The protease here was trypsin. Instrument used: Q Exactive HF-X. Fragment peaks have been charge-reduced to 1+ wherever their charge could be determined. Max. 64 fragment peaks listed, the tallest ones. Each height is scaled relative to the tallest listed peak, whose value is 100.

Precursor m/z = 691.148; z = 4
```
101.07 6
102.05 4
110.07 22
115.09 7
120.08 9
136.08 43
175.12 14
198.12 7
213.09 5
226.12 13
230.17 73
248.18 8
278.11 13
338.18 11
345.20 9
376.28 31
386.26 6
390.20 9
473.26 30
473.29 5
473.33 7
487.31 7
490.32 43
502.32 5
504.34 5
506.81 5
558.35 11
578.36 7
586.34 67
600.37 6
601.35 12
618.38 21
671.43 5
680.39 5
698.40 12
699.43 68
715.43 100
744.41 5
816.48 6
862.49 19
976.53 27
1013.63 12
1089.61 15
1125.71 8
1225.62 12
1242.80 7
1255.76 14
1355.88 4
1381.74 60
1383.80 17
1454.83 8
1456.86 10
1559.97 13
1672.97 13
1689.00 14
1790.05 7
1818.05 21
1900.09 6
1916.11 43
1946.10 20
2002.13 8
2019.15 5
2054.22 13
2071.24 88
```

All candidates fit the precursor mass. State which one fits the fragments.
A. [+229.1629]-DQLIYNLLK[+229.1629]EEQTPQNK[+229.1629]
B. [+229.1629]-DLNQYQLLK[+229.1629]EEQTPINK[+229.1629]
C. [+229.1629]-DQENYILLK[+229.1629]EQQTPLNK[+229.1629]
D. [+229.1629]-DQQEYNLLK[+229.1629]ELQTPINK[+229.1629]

A. Matched b and y ion counts: 18 for A, 3 for B, 4 for C and 5 for D.

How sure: very strong
Explained peaks:
376.28 → y1
490.32 → y2
618.38 → y3
715.43 → y4
816.48 → y5
1672.97 → y10
1900.09 → y12
345.20 → b1
473.26 → b2
586.34 → b3
699.43 → b4
862.49 → b5
976.53 → b6
1089.61 → b7
1559.97 → b9
1689.00 → b10
1818.05 → b11
1946.10 → b12
473.29 → y2-NH3
600.37 → y3-H2O
601.35 → y3-NH3
698.40 → y4-NH3
558.35 → a3
671.43 → a4
1790.05 → a11
198.12 → internal-PQ-CO
226.12 → internal-PQ
278.11 → internal-YN
487.31 → internal-K[+229.1629]E
744.41 → internal-K[+229.1629]EEQ
101.07 → immonium Q
102.05 → immonium E
136.08 → immonium Y
230.17 → tag ion